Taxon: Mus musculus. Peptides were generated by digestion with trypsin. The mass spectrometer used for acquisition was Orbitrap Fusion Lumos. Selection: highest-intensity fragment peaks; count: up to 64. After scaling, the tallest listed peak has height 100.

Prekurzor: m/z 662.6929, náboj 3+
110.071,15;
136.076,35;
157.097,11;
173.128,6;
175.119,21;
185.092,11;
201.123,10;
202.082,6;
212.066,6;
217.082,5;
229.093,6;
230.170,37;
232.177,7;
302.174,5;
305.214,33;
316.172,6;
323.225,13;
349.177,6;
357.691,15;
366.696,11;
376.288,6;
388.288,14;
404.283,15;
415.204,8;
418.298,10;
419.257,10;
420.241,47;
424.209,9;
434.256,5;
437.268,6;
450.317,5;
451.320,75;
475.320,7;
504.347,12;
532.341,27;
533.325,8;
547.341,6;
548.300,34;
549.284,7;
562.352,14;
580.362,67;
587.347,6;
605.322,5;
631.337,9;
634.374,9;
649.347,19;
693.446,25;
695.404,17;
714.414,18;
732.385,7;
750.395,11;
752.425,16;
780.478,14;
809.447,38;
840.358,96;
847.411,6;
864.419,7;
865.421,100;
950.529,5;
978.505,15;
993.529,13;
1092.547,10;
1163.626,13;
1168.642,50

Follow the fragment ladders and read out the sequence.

The 3+ precursor ion, m/z 662.6929, has neutral mass 1985.057 Da.

From the C-terminus, the y series, with water plus one proton (19.018) as its origin:
y1 451.320: +432.302 = K(+304.21)
y2 580.362: +129.042 = E
y3 693.446: +113.084 = L/I
y4 780.478: +87.032 = S
Going from the last y ion to the whole peptide (MH+): 1205.59 = a stretch that the mass alone does not identify

Here is the b series, read from the N-terminus and starting from a proton (1.007):
b1 420.241: +419.234 = D with the terminal +304.21
b2 548.300: +128.059 = Q
b3 649.347: +101.047 = T
b4 750.395: +101.048 = T
b5 865.421: +115.026 = D
b6 978.505: +113.084 = L/I
b7 1092.547: +114.042 = N

Joining the ladders at b 1092.547 and y 780.478: 114.05 = N

[TMTpro]-DQTTDLNNSLEK[TMTpro] matches; calculated mass 1985.056 Da. The ladders do not distinguish L from I.

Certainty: secure, 99%
What each peak is: b5+ (865.421), y1+ (451.320), y2+ (580.362), b1+ (420.241), b2+ (548.300), whole tag (305.214), y3+ (693.446), b3+ (649.347), b6+ (978.505), y4+ (780.478), y2-H2O+ (562.352), parent++ (993.529), b4+ (750.395), b7+ (1092.547), b3-H2O+ (631.337), b4-H2O+ (732.385), b5-H2O+ (847.411)